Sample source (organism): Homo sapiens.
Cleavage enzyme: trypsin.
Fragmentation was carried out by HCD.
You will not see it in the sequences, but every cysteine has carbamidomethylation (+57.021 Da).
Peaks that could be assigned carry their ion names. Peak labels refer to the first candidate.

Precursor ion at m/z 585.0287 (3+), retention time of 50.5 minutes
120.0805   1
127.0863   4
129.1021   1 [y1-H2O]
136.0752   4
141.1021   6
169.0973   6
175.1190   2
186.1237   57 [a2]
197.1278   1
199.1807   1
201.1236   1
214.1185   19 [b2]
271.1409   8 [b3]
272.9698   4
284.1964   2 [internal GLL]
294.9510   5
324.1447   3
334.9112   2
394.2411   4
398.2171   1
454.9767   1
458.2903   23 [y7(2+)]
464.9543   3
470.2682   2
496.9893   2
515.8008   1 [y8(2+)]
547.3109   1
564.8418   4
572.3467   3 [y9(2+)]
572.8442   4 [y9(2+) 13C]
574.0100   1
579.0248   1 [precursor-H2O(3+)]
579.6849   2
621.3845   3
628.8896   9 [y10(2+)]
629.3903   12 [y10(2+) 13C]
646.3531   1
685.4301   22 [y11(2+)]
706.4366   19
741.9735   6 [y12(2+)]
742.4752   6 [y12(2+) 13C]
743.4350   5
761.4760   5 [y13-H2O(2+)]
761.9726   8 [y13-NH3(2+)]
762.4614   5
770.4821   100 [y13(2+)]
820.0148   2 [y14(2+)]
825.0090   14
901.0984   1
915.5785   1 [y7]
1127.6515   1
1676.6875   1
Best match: NVGLLLIDTRLLREK
Assignment confidence: firm
Modifications: none | Chemical formula: C78H141N23O22 | Source protein: Dynein axonemal heavy chain 6 (DNAH6, Q9C0G6) | Position in protein: 668-682 | Precursor neutral mass: 1752.064 Da | Order taken from the database: T9-K15